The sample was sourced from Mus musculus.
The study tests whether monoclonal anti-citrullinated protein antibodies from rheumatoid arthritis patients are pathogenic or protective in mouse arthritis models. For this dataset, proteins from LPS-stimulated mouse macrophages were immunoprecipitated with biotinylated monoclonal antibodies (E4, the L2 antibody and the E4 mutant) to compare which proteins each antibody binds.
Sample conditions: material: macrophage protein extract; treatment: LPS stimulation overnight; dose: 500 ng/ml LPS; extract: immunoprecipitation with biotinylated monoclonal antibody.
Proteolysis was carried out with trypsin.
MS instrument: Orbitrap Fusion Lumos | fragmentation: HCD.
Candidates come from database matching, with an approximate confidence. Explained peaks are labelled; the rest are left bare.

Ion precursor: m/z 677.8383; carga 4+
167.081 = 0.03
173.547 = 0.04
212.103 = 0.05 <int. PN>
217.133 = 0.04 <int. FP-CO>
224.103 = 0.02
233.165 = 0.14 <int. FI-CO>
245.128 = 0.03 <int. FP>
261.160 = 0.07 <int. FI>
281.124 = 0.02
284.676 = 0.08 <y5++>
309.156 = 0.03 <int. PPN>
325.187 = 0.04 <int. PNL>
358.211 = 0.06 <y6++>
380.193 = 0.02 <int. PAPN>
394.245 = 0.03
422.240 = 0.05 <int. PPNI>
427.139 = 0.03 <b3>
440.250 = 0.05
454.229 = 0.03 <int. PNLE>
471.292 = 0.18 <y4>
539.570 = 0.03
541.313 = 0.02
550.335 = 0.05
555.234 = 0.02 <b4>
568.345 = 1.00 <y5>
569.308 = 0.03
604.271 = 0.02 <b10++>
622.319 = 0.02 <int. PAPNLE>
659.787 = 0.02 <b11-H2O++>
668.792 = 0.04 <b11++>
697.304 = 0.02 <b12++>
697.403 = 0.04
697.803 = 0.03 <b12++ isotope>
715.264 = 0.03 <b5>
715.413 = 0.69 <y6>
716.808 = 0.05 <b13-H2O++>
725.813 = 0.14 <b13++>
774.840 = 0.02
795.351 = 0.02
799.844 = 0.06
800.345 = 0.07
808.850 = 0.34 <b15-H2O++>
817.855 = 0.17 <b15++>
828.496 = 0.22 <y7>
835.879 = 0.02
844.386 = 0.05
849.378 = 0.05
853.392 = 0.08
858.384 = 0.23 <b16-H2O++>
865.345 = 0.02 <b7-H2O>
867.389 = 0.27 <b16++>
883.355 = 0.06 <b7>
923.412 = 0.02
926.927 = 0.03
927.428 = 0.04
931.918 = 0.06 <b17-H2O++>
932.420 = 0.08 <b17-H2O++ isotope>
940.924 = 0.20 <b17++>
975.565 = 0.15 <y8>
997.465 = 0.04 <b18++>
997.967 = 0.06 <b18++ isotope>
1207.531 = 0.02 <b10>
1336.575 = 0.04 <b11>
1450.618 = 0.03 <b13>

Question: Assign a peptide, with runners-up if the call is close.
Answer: EC(cam)HKC(cam)PAPNLEGGPSVFIFPPNIK
Confidence: high

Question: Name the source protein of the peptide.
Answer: Immunoglobulin heavy constant gamma 2B (Ighg2b, P01867), residues 113 to 136 (other genes whose proteins hold it: 2).

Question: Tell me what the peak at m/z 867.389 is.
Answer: The ion b16++ gives the peak at m/z 867.389; it corresponds to the first 16 residues (ECHKCPAPNLEGGPSV), charge 2+.